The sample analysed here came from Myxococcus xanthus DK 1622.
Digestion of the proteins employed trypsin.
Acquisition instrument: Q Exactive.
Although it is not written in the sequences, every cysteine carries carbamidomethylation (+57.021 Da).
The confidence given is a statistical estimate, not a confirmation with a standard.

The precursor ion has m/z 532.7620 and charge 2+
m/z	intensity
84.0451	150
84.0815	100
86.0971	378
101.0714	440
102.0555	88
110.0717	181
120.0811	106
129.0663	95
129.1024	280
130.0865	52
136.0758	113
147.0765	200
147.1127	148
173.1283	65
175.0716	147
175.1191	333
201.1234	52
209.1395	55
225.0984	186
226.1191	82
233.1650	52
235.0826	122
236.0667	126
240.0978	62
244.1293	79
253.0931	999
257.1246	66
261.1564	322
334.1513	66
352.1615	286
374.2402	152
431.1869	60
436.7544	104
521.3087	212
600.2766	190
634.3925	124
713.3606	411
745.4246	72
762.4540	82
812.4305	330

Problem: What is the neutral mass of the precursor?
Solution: The neutral mass is 1063.509 Da, from (m/z − 1.00728) × 2.

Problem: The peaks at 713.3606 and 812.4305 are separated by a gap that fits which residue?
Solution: The gap comes to 99.0699. The residue that fits is valine (V), residue mass 99.0684.

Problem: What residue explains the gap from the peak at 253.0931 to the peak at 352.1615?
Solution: The step is 99.0684; valine (V) has residue mass 99.0684 and matches it.

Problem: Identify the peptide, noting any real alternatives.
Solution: {"DHVIFYDR": "secure, 99%"}

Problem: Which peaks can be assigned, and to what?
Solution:
m/z 175.1191: y1 +R
m/z 600.2766: y4 +FYD
m/z 713.3606: y5 +I
m/z 812.4305: y6 +V
m/z 253.0931: b2 +DH
m/z 352.1615: b3 +V
m/z 235.0826: b2-H2O
m/z 334.1513: b3-H2O
m/z 225.0984: a2
m/z 86.0971: L/I immonium
m/z 110.0717: H immonium
m/z 120.0811: F immonium
m/z 136.0758: Y immonium
Likely also present: SSQQIFLNK (2+), giving y1 147.1127, b2 175.0716, y2 261.1564, y3 374.2402, b4 431.1869, y4 521.3087, y5 634.3925, y6 762.4540